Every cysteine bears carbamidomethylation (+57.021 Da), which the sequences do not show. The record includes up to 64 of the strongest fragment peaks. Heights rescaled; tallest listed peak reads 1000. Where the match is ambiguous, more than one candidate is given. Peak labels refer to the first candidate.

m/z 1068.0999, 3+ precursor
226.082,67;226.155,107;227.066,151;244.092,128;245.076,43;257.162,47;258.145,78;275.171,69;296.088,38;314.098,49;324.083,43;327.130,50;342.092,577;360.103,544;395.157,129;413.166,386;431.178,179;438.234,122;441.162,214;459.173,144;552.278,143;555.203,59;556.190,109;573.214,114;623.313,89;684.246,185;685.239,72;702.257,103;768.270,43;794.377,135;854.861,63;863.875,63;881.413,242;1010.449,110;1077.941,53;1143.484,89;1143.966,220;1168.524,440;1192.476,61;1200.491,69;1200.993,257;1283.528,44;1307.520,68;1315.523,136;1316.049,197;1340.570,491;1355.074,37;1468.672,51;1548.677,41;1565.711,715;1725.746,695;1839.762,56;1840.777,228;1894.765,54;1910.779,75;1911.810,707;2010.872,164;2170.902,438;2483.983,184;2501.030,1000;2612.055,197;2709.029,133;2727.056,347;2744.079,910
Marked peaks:
- 2501.03: y23
- 2744.08: y25
- 1565.71: y15
- 1911.81: y18
- 1725.75: y16
- 342.09: b3-H2O
- 360.10: b3
- 1340.57: y13
- 1168.52: y11
- 2170.90: y20
- 2727.06: y25-NH3
- 881.41: y8
- 1840.78: y17
- 441.16: b4-H2O
- 2612.06: y24-H2O
- 684.25: b6-H2O
- 2483.98: y23-NH3
- 431.18: a4
- 2010.87: y19
- 227.07: b2-H2O
- 459.17: b4
- 552.28: y4
- 1315.52: y24^2
- 794.38: y7
- 244.09: internal NE
- 438.23: y3
- 573.21: b5
- 1010.45: y9
- 556.19: b5-NH3
- 226.16: internal PK
- 702.26: b6
- 623.31: y5
- 1143.48: y21^2
- 258.15: y2-NH3
- 685.24: b6-NH3
- 1200.49: y22^2
- 275.17: y2
- 226.08: internal NE-H2O
- 854.86: y16-NH3^2
- 555.20: b5-H2O
- 1894.77: y18-NH3
- 1468.67: y14
- 257.16: y2-H2O
- 245.08: b2
- 1548.68: y15-NH3
Possible peptides:
1. EDDVNETNDCVADCPKGDGTESGNANYQK (confidence 0.99)
Elemental formula: C125H192N38O57S2; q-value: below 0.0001; Protein match: Uncharacterized protein (SMACR_04854, A0A8S9A155); Position in protein: 62-90; Species: Sordaria macrospora; Residues the ladder does not order: E1-D2, G17-D18, G19-T20, G23-N24, Q28-K29

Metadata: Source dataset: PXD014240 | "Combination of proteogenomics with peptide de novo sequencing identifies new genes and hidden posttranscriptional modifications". Sample from Sordaria macrospora. Conditions of this sample: strain: R19027 (wild type); genotype: wild type; genome: PRJNA391581; material: mycelium; time: 7 days; medium: BMM liquid medium; method: trypsin digestion, pH 8. The sample was digested using trypsin.